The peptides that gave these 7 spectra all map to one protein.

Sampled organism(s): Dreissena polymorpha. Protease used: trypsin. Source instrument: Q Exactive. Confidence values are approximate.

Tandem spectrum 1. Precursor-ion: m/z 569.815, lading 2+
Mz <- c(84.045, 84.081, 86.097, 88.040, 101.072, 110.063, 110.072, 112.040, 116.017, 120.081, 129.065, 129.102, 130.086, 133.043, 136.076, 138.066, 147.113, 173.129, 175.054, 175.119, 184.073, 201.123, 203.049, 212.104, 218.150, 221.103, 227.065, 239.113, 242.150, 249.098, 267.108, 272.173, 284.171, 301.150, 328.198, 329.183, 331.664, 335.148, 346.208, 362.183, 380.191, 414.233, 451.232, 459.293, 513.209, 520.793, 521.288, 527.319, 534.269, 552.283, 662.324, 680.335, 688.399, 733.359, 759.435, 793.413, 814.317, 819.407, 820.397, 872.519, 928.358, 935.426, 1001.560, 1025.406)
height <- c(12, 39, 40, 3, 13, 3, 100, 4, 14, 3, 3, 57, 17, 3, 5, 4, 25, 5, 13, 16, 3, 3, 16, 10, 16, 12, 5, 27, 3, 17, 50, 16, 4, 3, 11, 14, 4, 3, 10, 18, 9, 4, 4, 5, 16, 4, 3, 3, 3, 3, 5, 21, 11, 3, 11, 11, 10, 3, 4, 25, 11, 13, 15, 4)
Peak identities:
147.11	y(1) +K
218.15	y(2) +A
346.21	y(3) +Q
459.29	y(4) +I
688.40	y(6) +TQ
759.44	y(7) +A
872.52	y(8) +L
1001.56	y(9) +E
267.11	b(2) +HE
380.19	b(3) +L
451.23	b(4) +A
552.28	b(5) +T
680.34	b(6) +Q
793.41	b(7) +I
129.10	y(1)-H2O
130.09	y(1)-NH3
201.12	y(2)-NH3
328.20	y(3)-H2O
329.18	y(3)-NH3
249.10	b(2)-H2O
362.18	b(3)-H2O
534.27	b(5)-H2O
662.32	b(6)-H2O
331.66	b(6)-H2O²⁺
239.11	a(2)
242.15	internal-QI
301.15	internal-ATQ
414.23	internal-LATQ
84.05	imm(E-H2O)
84.08	imm(K-NH3)
86.10	imm(L/I)
101.07	imm(Q)
110.07	imm(H)
Matches:
  HELATQIQAK | 0.99

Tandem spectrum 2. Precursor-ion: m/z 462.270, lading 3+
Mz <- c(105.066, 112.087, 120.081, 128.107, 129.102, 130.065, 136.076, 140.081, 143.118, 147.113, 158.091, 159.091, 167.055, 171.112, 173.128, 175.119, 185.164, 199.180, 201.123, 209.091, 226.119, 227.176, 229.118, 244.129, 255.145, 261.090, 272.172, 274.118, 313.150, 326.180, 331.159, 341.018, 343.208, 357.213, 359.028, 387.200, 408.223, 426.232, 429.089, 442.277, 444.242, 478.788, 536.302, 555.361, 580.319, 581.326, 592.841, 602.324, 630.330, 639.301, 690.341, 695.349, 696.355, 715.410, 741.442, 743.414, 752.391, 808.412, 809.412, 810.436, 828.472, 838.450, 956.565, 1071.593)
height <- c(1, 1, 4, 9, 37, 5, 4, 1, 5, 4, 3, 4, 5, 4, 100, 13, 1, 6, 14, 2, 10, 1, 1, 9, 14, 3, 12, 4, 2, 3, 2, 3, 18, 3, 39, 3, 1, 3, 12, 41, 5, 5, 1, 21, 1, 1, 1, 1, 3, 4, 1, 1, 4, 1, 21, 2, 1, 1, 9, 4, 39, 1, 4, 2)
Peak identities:
175.12	y(1) +R
272.17	y(2) +P
343.21	y(3) +A
442.28	y(4) +V
555.36	y(5) +I
741.44	y(6) +W
828.47	y(7) +S
956.57	y(8) +K
478.79	y(8)²⁺
1071.59	y(9) +D
536.30	y(9)²⁺
592.84	y(10)²⁺ +L
201.12	b(2) +SI
158.09	y(1)-NH3
255.15	y(2)-NH3
326.18	y(3)-NH3
173.13	a(2)
143.12	internal-VA-CO
171.11	internal-VA
199.18	internal-IL-CO
227.18	internal-IL
229.12	internal-LD
244.13	internal-DK
274.12	internal-SW
313.15	internal-DKS-H2O
331.16	internal-DKS
357.21	internal-LDK
387.20	internal-SWI
444.24	internal-LDKS
112.09	imm(R-NH3)
159.09	imm(W)
Matches:
  SILDKSWIVAPR | 0.99

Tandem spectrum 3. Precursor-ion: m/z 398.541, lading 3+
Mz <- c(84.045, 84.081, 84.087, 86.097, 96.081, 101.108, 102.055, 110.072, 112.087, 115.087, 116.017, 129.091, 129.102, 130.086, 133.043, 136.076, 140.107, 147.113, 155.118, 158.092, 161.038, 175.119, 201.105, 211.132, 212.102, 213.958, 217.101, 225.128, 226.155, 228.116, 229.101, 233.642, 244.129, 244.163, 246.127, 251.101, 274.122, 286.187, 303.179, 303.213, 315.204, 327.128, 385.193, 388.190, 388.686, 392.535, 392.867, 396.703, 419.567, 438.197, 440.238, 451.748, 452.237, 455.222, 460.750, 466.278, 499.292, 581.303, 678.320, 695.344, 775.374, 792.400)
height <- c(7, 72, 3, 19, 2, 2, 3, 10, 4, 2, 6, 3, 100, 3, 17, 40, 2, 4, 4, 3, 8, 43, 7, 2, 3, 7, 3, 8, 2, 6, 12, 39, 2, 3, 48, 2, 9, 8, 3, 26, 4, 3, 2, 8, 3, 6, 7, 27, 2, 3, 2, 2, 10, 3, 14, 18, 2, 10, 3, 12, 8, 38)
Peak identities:
175.12	y(1) +R
303.21	y(2) +K
466.28	y(3) +Y
233.64	y(3)²⁺
581.30	y(4) +D
695.34	y(5) +N
792.40	y(6) +P
396.70	y(6)²⁺
460.75	y(7)²⁺ +K
274.12	b(2) +C(+57.02)I
158.09	y(1)-NH3
286.19	y(2)-NH3
225.13	y(3)-NH3²⁺
678.32	y(5)-NH3
775.37	y(6)-NH3
388.19	y(6)-NH3²⁺
451.75	y(7)-H2O²⁺
452.24	y(7)-NH3²⁺
385.19	b(3)-NH3
133.04	a(1)
246.13	a(2)
392.54	p-H2O³⁺
392.87	p-NH3³⁺
212.10	internal-PN
226.16	internal-KP
327.13	internal-PND
455.22	internal-KPND
84.08	imm(K-NH3)
86.10	imm(L/I)
101.11	imm(K)
112.09	imm(R-NH3)
136.08	imm(Y)
Matches:
  C(+57.02)IKPNDYKR | 0.99

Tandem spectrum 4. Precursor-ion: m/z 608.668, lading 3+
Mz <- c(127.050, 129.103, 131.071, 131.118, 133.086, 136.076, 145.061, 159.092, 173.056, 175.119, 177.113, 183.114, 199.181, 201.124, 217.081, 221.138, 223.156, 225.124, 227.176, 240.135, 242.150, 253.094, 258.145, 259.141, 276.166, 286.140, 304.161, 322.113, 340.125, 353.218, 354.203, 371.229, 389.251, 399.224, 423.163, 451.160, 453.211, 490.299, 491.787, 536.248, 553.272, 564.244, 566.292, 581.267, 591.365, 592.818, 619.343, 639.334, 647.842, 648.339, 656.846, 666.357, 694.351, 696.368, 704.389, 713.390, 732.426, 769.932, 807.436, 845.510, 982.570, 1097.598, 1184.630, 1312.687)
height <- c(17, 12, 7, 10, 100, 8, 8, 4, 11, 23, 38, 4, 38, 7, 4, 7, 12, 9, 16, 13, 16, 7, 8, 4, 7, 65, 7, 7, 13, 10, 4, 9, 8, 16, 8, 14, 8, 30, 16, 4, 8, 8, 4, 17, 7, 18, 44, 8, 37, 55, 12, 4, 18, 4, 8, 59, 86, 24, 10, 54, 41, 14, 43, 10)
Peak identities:
175.12	y(1) +R
276.17	y(2) +T
389.25	y(3) +L
490.30	y(4) +T
619.34	y(5) +E
732.43	y(6) +I
845.51	y(7) +I
982.57	y(8) +H
491.79	y(8)²⁺
1097.60	y(9) +D
1184.63	y(10) +S
592.82	y(10)²⁺
1312.69	y(11) +Q
656.85	y(11)²⁺
713.39	y(12)²⁺ +L
769.93	y(13)²⁺ +I
173.06	b(2) +GD
286.14	b(3) +I
399.22	b(4) +I
259.14	y(2)-NH3
647.84	y(11)-H2O²⁺
648.34	y(11)-NH3²⁺
704.39	y(12)-H2O²⁺
145.06	a(2)
258.15	a(3)
371.23	a(4)
199.18	internal-II-CO
227.18	internal-II
242.15	internal-LQ
253.09	internal-DH
322.11	internal-SDH-H2O
340.13	internal-SDH
453.21	internal-SDHI
Matches:
  GDIILQSDHIIETLTR | 0.99

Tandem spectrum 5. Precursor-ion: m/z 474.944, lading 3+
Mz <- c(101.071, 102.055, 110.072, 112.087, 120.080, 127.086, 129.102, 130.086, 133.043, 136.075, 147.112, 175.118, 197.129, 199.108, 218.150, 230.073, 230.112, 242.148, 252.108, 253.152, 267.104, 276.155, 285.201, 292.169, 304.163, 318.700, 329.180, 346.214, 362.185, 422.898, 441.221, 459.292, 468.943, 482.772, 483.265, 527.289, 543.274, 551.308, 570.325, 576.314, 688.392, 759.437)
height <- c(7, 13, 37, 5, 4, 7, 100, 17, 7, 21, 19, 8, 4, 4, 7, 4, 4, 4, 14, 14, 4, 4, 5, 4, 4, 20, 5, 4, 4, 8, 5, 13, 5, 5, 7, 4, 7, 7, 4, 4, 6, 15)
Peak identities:
147.11	y(1) +K
218.15	y(2) +A
346.21	y(3) +Q
459.29	y(4) +I
688.39	y(6) +TQ
759.44	y(7) +A
285.20	b(2) +RK
551.31	b(4) +HE
276.16	b(4)²⁺
482.77	b(8)²⁺
129.10	y(1)-H2O
130.09	y(1)-NH3
329.18	y(3)-NH3
570.33	y(5)-NH3
468.94	p-H2O³⁺
101.07	imm(Q)
102.06	imm(E)
110.07	imm(H)
112.09	imm(R-NH3)
Matches:
  RKHELATQIQAK | 0.99

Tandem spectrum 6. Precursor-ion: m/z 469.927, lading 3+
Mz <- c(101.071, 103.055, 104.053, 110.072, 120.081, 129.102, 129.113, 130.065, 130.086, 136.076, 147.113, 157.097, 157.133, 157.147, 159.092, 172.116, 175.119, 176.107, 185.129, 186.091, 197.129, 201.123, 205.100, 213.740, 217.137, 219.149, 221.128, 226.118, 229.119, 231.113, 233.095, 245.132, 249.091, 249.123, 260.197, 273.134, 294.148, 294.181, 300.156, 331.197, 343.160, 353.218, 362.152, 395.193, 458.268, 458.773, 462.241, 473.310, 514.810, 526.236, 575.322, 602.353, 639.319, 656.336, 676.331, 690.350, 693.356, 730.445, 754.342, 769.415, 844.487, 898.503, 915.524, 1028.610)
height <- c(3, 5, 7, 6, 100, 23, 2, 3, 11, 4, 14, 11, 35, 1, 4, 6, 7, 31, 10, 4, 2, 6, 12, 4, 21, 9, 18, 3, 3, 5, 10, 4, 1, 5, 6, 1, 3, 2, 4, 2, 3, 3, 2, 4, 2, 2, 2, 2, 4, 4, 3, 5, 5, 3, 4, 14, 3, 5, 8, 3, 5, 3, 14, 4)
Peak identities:
147.11	y(1) +K
260.20	y(2) +L
473.31	y(4) +NV
602.35	y(5) +E
730.45	y(6) +K
844.49	y(7) +N
915.52	y(8) +A
458.27	y(8)²⁺
1028.61	y(9) +I
514.81	y(9)²⁺
249.12	b(2) +FT
129.10	y(1)-H2O
130.09	y(1)-NH3
898.50	y(8)-NH3
231.11	b(2)-H2O
362.15	b(3)-H2O
221.13	a(2)
157.13	internal-IA-CO
185.13	internal-IA
205.10	internal-TM-CO
217.14	internal-MI-CO
233.10	internal-TM
245.13	internal-MI
343.16	internal-ENV
104.05	imm(M)
120.08	imm(F)
458.77	y(8)²⁺ 13C
Matches:
  FTMIANKENVLK | 0.99

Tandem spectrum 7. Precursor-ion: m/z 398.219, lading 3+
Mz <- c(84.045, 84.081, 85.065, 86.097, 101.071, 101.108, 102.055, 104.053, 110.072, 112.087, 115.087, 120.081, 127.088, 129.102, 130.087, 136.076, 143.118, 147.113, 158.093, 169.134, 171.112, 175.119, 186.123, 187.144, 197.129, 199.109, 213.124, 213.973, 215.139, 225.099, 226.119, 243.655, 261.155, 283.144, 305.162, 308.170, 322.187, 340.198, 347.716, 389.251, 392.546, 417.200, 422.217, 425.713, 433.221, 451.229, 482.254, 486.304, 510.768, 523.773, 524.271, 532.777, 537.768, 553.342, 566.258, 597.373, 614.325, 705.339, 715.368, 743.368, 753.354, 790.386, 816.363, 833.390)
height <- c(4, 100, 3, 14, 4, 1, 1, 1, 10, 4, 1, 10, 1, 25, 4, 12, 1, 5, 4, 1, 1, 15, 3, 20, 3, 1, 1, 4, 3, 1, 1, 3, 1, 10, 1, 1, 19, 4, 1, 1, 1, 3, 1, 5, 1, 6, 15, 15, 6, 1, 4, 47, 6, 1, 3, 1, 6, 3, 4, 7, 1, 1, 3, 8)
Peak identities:
175.12	y(1) +R
322.19	y(2) +F
451.23	y(3) +E
226.12	y(3)²⁺
566.26	y(4) +D
425.71	y(6)²⁺ +QR
482.25	y(7)²⁺ +I
532.78	y(8)²⁺ +T
158.09	y(1)-NH3
305.16	y(2)-NH3
433.22	y(3)-H2O
833.39	y(6)-NH3
417.20	y(6)-NH3²⁺
523.77	y(8)-H2O²⁺
213.12	b(2)-NH3
101.11	a(1)
392.55	p-NH3³⁺
84.05	imm(E-H2O)
84.08	imm(K-NH3)
86.10	imm(L/I)
101.07	imm(Q)
102.06	imm(E)
112.09	imm(R-NH3)
120.08	imm(F)
Matches:
  KTIQRDEFR | 0.99

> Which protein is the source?
Uncharacterized protein (DPMN_013757, A0A9D4S3Y4).

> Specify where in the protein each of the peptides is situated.
KTIQRDEFR (166-174), CIKPNDYKR (256-264), RKHELATQIQAK (364-375), HELATQIQAK (366-375), SILDKSWIVAPR (458-469), GDIILQSDHIIETLTR (633-648), FTMIANKENVLK (649-660).

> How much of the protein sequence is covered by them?
covered=70; length=706 residues; coverage=10%